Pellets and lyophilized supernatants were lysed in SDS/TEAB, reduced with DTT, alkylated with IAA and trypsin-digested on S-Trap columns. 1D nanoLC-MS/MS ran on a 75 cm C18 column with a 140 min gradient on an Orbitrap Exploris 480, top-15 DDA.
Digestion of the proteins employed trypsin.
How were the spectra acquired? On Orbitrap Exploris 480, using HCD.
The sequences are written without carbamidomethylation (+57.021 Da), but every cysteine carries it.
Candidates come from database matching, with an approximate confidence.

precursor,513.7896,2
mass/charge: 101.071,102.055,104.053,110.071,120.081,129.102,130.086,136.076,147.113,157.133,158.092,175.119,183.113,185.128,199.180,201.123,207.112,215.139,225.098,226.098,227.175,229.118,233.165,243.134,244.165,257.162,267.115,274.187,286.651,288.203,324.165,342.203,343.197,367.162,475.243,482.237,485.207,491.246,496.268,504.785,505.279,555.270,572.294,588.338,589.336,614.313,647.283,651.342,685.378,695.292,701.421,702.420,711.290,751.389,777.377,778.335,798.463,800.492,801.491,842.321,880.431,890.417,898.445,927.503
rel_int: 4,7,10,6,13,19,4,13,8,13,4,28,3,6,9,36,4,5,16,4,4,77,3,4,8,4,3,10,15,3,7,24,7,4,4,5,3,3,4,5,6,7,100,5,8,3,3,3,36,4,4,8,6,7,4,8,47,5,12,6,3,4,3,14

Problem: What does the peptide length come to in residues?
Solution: Its length is 8 residues.

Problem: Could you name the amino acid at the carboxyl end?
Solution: R, that is, arginine.

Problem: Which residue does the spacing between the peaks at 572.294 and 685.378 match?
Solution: The distance between the peaks is 113.084, which fits the residue mass of leucine or isoleucine (L/I), 113.084.

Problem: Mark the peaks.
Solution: 102.055 [imm E] | 110.071 [imm H] | 136.076 [imm Y] | 158.092 [y_1-NH3] | 175.119 [y_1] | 199.180 [int(IL-CO)] | 201.123 [a_2] | 215.139 [int(EI-CO)] | 227.175 [int(IL)] | 229.118 [b_2] | 243.134 [int(EI)] | 286.651 [y_4^2] | 342.203 [b_3] | 475.243 [y_3] | 504.785 [p-H2O^2] | 505.279 [p-NH3^2] | 555.270 [y_4-NH3] | 572.294 [y_4] | 685.378 [y_5] | 798.463 [y_6] | 927.503 [y_7]

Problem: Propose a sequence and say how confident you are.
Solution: VEILPYHR
ID confidence: almost certain, 99%

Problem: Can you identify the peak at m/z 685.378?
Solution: At m/z 685.378 the ion is y_5, which denotes the last 5 residues (LPYHR), charge 1+.

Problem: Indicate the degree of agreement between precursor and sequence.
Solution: Compared with the calculated m/z (513.7902), the error amounts to -1.1 ppm.

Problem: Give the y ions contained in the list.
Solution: y1, y3, y4, y5, y6 and y7.